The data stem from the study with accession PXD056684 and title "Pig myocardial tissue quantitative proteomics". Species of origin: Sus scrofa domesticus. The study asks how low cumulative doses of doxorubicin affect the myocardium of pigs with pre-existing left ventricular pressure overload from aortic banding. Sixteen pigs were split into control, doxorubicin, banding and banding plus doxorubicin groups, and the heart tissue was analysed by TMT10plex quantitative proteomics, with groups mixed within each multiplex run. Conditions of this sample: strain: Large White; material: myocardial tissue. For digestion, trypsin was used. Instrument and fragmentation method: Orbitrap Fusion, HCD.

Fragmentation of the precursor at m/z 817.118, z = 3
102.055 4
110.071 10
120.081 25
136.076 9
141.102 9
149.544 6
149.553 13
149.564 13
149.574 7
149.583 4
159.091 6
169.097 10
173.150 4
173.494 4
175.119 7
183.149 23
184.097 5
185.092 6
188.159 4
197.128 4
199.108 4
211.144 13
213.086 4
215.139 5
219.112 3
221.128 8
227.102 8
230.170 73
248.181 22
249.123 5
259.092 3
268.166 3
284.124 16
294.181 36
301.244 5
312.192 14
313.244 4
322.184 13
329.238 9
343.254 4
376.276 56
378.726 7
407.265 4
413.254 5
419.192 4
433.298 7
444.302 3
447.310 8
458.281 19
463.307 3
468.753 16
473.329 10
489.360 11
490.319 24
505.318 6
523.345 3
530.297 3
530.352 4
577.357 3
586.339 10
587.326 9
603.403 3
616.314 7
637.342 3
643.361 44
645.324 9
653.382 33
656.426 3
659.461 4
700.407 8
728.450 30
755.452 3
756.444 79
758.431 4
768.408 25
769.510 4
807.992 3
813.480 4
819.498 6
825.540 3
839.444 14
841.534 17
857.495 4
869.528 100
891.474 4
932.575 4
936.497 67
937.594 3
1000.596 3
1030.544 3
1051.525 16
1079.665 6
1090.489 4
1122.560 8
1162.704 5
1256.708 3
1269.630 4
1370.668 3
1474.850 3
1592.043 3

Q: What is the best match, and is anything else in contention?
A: (tmt)-K(succ)QGLLPLTFADPADYNK(tmt) (confidence 90%)

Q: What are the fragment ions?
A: 376.276 = y1 | 490.319 = y2 | 653.382 = y3 | 768.408 = y4 | 839.444 = y5 | 936.497 = y6 | 468.753 = y6^2 | 1051.525 = y7 | 1122.560 = y8 | 1269.630 = y9 | 1370.668 = y10 | 458.281 = b1 | 586.339 = b2 | 643.361 = b3 | 322.184 = b3^2 | 756.444 = b4 | 378.726 = b4^2 | 869.528 = b5 | 1079.665 = b7 | 1162.704 = b8-18 | 728.450 = a4 | 841.534 = a5 | 141.102 = internal-PA-28 | 169.097 = internal-PA | 183.149 = internal-LP-28 | 185.092 = internal-DP-28 | 197.128 = internal-LT-18 | 211.144 = internal-LP | 213.086 = internal-DP | 215.139 = internal-LT | 219.112 = internal-FA | 221.128 = internal-TF-28 | 249.123 = internal-TF | 284.124 = internal-ADP | 294.181 = internal-PLT-18 | 312.192 = internal-PLT | 530.297 = internal-PLTFA | 645.324 = internal-PLTFAD | 120.081 = imm(F) | 136.076 = imm(Y) | 230.170 = cleaved tag

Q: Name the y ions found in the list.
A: y1, y2, y3, y4, y5, y6, y7, y8, y9 and y10.

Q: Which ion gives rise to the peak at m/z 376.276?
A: The ion observed at m/z 376.276 is y1. It represents the last residue (K), charge 1+.

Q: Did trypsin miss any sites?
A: No.

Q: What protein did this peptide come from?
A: Aconitate hydratase, mitochondrial (ACO2, P16276), residues 701 to 717; it is shared, with other genes numbering 7.